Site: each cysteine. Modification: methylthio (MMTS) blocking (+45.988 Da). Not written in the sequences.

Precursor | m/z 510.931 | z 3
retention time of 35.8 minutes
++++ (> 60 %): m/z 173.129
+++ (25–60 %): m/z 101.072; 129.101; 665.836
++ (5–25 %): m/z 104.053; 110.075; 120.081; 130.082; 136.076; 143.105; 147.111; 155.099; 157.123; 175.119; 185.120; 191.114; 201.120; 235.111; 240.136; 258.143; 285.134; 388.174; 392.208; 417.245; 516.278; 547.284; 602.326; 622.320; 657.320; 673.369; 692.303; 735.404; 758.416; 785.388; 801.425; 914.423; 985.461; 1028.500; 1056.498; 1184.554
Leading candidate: TVSPDRSELEAAQK [strong, 90%]
Chemical formula: C63H107N19O25 | Cleavages seen: 5 of 13 | Species: Gallus gallus | Observed mass: 1529.771 Da | Stretches of unproven order: T1-V2, P4-D5, R6-E10, A11-Q13
Fragment annotation:
ion	m/z
Q immonium	101.072
y1-18	129.101
y1	147.111
a2	173.129
b2	201.120
y2-17	258.143
y4	417.245
y9^2	516.278
y11^2	622.320
y12-17^2	657.320
y12^2	665.836

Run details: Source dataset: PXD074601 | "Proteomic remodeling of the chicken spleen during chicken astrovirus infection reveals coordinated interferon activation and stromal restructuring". Biological source: Gallus gallus. Sample details: strain: specific-pathogen-free White Leghorn; material: spleen; time: 4 days post-infection. Proteolysis was carried out with trypsin. Spectrometer: Q Exactive.